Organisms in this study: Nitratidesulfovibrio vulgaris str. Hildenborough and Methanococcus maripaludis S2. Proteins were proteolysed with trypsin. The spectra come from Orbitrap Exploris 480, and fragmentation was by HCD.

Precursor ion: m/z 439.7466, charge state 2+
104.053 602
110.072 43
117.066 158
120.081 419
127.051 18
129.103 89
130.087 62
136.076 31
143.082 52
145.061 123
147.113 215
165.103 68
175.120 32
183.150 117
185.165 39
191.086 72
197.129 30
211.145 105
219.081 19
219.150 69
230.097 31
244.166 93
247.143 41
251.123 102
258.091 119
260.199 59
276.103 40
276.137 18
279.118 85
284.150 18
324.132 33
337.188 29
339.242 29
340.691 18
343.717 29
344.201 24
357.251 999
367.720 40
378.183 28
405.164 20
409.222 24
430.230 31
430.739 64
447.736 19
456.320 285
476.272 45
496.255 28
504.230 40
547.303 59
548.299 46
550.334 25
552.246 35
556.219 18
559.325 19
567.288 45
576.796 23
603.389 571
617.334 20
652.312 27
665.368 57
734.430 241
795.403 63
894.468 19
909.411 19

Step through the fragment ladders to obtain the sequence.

Neutral precursor mass: 877.479 Da, from m/z 439.7466 at charge 2+.

y series, C-terminal residue first, counted from water plus a proton (19.018):
y1 147.113: +128.095 = K
y2 260.199: +113.086 = L/I
y3 357.251: +97.052 = P
y4 456.320: +99.069 = V
y5 603.389: +147.069 = F
y6 734.430: +131.041 = M
What remains between the final y ion and the whole peptide (MH+)? 144.06 = a gap that fits G + S (order open)

Beginning at a proton (1.007), read the b ions from the N-terminus:
b2 145.061: +144.054 = a gap that fits G + S (order open)
b3 276.103: +131.042 = M

That gives <gap 144.054>MFVPLK; these steps do not settle the rest. Read L as L or I.

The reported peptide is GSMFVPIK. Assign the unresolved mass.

GS weighs 144.053, for the gap of 144.054.
The whole peptide comes to 877.473 Da, against 877.479 measured.

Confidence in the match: high, 99%
Assignments: [(104.053, "imm M"), (117.066, "a2"), (120.081, "imm F"), (127.051, "b2-H2O"), (129.103, "y1-H2O"), (130.087, "y1-NH3"), (145.061, "b2"), (147.113, "y1"), (183.150, "internal PI-CO"), (191.086, "internal SM-CO"), (197.129, "internal VP"), (211.145, "internal PI"), (219.081, "internal SM"), (219.150, "internal FV-CO"), (247.143, "internal FV"), (251.123, "internal MF-CO"), (258.091, "b3-H2O"), (260.199, "y2"), (276.103, "b3"), (279.118, "internal MF"), (339.242, "y3-H2O"), (344.201, "internal FVP"), (357.251, "y3"), (367.720, "y6²⁺"), (378.183, "internal MFV"), (405.164, "b4-H2O"), (430.739, "precursor-H2O²⁺"), (456.320, "y4"), (504.230, "b5-H2O"), (603.389, "y5"), (734.430, "y6")]
Likely co-fragmented peptide: FQFVDIHGEPK (3+), giving y2 244.166, b2 276.137, y4 430.230, y5 567.288, y7 795.403, y8 894.468